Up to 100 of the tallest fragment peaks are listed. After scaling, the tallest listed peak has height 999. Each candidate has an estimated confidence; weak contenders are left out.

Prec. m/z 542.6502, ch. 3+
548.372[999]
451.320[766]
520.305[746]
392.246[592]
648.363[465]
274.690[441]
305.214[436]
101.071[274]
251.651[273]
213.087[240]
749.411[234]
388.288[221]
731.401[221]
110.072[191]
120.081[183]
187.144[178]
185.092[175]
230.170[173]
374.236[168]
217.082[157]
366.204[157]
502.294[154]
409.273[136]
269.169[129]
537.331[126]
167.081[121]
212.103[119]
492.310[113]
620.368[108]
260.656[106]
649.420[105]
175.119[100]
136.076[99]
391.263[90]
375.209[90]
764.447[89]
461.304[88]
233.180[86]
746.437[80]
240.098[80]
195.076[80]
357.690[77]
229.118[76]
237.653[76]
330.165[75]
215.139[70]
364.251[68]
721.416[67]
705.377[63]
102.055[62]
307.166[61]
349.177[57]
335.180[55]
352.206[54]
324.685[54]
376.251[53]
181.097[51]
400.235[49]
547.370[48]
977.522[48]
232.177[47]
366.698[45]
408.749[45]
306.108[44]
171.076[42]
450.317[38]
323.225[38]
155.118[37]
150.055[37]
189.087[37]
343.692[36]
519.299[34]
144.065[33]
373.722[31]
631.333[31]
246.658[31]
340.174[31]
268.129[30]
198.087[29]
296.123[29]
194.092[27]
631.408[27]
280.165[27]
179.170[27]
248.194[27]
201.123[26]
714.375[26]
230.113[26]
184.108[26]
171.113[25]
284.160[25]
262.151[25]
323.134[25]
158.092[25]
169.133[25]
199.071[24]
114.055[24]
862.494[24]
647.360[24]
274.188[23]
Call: (tmtpro)-SQQTLDTPK(tmtpro) - 0.99
Mods: a TMTpro tag on the N-terminus and a TMTpro tag on K9
Chemical formula: C58[13C]14H122N14[15N]4O23
Calculated mass: 1624.9281 Da
Protein: Ubiquitin-associated protein 2 (UBAP2, Q5T6F2)
Residues: 651-659
Neutral mass: 1624.929 Da
Interpreted peaks: 101.071 (immonium Q), 187.144 (internal TL-28), 189.087 (internal DT-28), 199.071 (internal DT-18), 201.123 (internal LD-28), 212.103 (internal QT-18), 215.139 (internal TL), 217.082 (internal DT), 229.118 (internal LD), 230.113 (internal QT), 274.690 (y2^2), 305.214 (intact tag), 330.165 (internal TLD), 364.251 (a1), 373.722 (y4-18^2), 392.246 (b1), 451.320 (y1), 492.310 (a2), 502.294 (b2-18), 520.305 (b2), 548.372 (y2), 620.368 (a3), 631.333 (b3-17), 631.408 (y3-18), 648.363 (b3), 649.420 (y3), 721.416 (a4), 731.401 (b4-18), 746.437 (y4-18), 749.411 (b4), 764.447 (y4), 862.494 (b5), 977.522 (b6)

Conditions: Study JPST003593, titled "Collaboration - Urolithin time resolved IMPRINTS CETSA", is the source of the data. The analysed material came from Homo sapiens. Sample conditions: strain: HEK293; material: cells; fraction: 8. The proteins had been digested by trypsin. Instrument = Q Exactive; fragmentation = HCD.